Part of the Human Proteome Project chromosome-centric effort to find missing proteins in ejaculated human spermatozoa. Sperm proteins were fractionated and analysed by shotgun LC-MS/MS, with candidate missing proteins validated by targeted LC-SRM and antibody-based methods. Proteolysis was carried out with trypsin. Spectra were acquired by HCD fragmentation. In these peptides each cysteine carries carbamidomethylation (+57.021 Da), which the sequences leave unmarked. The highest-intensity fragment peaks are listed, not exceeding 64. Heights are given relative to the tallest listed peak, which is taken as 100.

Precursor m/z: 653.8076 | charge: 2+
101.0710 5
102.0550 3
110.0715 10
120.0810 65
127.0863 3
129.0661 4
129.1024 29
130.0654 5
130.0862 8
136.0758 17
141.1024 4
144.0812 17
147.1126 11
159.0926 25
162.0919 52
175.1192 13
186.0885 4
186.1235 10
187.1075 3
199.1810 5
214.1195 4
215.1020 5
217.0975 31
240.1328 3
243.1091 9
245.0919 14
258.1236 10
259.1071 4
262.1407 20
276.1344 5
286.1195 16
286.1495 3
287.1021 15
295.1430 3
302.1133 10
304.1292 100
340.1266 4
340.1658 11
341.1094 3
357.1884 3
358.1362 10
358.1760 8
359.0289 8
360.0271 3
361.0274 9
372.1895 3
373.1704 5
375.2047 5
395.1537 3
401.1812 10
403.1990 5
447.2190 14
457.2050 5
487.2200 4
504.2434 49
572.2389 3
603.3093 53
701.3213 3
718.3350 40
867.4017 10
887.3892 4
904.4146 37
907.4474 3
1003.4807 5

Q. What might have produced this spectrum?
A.
#1 [Acetyl]-FNVWDVGGQDK - 0.99

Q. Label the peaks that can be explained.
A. Q immonium (101.0710) | F immonium (120.0810) | y1-H2O (129.1024) | y1-NH3 (130.0862) | y1 (147.1126) | W immonium (159.0926) | a1 (162.0919) | int GQ (186.0885) | int NV-CO (186.1235) | int DV-CO (187.1075) | int NV (214.1195) | int DV (215.1020) | int GGQ (243.1091) | y2 (262.1407) | a2 (276.1344) | b2-H2O (286.1195) | b2-NH3 (287.1021) | int WD (302.1133) | b2 (304.1292) | int GGQD (358.1362) | y3-H2O (372.1895) | y3-NH3 (373.1704) | a3 (375.2047) | int VWD (401.1812) | b3 (403.1990) | y4 (447.2190) | y5 (504.2434) | y6 (603.3093) | y7 (718.3350) | y8-NH3 (887.3892) | y8 (904.4146) | y9 (1003.4807)

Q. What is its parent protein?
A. ADP-ribosylation factor 6 (ARF6, P62330), residues 59 to 69.

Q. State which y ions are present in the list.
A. y1, y2, y4, y5, y6, y7, y8 and y9.

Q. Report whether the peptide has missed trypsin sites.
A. No, none.